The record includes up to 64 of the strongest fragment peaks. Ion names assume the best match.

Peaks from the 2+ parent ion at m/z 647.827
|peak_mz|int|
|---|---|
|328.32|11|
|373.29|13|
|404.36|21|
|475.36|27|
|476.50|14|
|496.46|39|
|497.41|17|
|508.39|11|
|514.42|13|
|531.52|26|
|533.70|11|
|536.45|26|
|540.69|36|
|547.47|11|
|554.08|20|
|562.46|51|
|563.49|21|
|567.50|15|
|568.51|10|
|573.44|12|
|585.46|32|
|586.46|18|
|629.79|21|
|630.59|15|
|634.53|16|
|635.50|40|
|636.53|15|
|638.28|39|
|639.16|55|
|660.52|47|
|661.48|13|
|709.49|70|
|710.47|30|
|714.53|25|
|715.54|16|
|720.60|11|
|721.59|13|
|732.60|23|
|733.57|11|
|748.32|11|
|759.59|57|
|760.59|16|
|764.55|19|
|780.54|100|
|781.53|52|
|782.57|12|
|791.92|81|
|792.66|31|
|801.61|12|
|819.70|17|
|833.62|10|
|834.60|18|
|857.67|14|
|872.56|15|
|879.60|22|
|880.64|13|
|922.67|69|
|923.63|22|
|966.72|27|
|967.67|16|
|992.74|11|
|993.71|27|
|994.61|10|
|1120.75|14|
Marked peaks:
* 531.52 = y4
* 660.52 = y5 +E
* 759.59 = y6 +V
* 922.67 = y7 +Y
* 993.71 = y8 +A
* 554.08 = y9++ +L
* 373.29 = b4
* 536.45 = b5 +Y
* 635.50 = b6 +V
* 764.55 = b7 +E
* 879.60 = b8 +D
* 992.74 = b9 +I
* 1120.75 = b10 +Q
* 514.42 = y4-NH3
* 639.16 = parent-H2O++
* 636.53 = b6 M+1
* 661.48 = y5 M+1
* 760.59 = y6 M+1
* 880.64 = b8 M+1
* 923.63 = y7 M+1
* 994.61 = y8 M+1
Putative peptide: GMLAYVEDIQR 0.99
PTMs: none | Monoisotopic mass: 1293.6387 Da | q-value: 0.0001

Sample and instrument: Sample organism: Selaginella moellendorffii. Protein digestion was performed with trypsin. The peptides were measured on Orbitrap Fusion Lumos. Fragment masses are of low resolution, good to about 0.5 m/z.